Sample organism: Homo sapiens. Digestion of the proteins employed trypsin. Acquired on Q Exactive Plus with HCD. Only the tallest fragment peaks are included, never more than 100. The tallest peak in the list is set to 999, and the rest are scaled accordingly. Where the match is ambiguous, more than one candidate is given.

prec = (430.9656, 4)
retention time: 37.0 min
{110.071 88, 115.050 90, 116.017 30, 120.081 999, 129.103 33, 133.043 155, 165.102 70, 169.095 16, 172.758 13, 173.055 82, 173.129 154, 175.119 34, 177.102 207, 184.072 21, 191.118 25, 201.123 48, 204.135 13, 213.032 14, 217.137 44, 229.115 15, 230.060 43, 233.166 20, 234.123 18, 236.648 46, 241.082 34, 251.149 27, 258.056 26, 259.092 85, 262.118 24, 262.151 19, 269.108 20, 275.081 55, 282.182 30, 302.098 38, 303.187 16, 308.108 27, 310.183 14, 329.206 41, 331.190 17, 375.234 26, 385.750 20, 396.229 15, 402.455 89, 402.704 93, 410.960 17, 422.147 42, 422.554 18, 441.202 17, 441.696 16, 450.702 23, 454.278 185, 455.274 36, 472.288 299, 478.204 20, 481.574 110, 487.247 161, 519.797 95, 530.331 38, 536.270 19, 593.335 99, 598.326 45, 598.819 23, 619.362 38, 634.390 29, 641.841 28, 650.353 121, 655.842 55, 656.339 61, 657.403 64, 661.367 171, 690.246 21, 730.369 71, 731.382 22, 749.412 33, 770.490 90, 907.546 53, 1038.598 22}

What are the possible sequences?
1) GGFC[+57.0215]NFMHLK[+57.0215]PISR [probable]

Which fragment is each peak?
175.12 -> y1+ | 262.15 -> y2+ | 375.23 -> y3+ | 472.29 -> y4+ | 236.65 -> y4++ | 657.40 -> y5+ | 329.21 -> y5++ | 770.49 -> y6+ | 385.75 -> y6++ | 907.55 -> y7+ | 454.28 -> y7++ | 303.19 -> y7+++ | 1038.60 -> y8+ | 519.80 -> y8++ | 593.34 -> y9++ | 650.35 -> y10++ | 730.37 -> y11++ | 487.25 -> y11+++ | 536.27 -> y12+++ | 402.46 -> y12++++ | 115.05 -> b2+ | 262.12 -> b3+ | 422.15 -> b4+ | 641.84 -> y10-NH3++ | 234.12 -> a3+ | 173.13 -> internal IS-CO | 201.12 -> internal IS | 251.15 -> internal HL | 269.11 -> internal MH | 275.08 -> internal C[+57.0215]N | 308.11 -> internal FC[+57.0215] | 110.07 -> Imm-H | 120.08 -> Imm-F | 133.04 -> Imm-C(cam) | 402.70 -> y12++++ 13C